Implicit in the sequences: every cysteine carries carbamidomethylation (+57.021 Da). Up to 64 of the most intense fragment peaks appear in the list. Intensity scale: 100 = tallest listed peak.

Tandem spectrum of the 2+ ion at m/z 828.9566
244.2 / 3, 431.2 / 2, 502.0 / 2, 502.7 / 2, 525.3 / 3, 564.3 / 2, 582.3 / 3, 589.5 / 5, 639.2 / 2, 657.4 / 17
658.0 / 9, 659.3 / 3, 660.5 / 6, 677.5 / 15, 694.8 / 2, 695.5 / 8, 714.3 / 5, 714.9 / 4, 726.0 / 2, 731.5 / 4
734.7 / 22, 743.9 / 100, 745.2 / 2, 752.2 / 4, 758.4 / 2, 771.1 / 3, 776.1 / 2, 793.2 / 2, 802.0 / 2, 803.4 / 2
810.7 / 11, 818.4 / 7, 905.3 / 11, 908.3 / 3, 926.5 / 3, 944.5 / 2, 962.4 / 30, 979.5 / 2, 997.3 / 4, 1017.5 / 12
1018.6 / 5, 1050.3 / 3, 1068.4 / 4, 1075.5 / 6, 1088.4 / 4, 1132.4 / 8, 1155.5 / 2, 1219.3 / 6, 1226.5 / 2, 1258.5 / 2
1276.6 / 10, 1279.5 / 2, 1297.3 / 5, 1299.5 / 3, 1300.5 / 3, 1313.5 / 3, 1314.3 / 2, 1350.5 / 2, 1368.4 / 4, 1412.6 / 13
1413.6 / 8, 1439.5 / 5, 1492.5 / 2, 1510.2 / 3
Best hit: GLPLGSGLGSSAASAAAAAK
Confidence: firm
Elemental formula: C70H121N21O25 | Precursor mass error: +8.7 ppm | Bond coverage: 13 of 19 | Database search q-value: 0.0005 | Neutral mass: 1655.899 Da | Order not shown by the fragments: G1-L2, P3-L4, G5-S6, A19-K20
Fragment matches: 431.2 = y5 | 525.3 = b6 | 582.3 = b7 | 589.5 = y7 | 660.5 = y8 | 677.5 = b8-18 | 714.3 = y9-17 | 731.5 = y9 | 743.9 = y18^2 | 752.2 = b9 | 818.4 = y10 | 905.3 = y11 | 908.3 = b11-18 | 926.5 = b11 | 962.4 = y12 | 979.5 = b12-18 | 997.3 = b12 | 1068.4 = b13 | 1075.5 = y13 | 1132.4 = y14 | 1155.5 = b14 | 1226.5 = b15 | 1258.5 = y16-18 | 1276.6 = y16 | 1279.5 = b16-18 | 1439.5 = b18

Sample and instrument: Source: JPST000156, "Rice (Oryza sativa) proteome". Organism: Oryza sativa. The peptides result from digestion with trypsin. Mass spectrometer: LTQ Orbitrap. Fragment masses are of low resolution, good to about 0.5 m/z.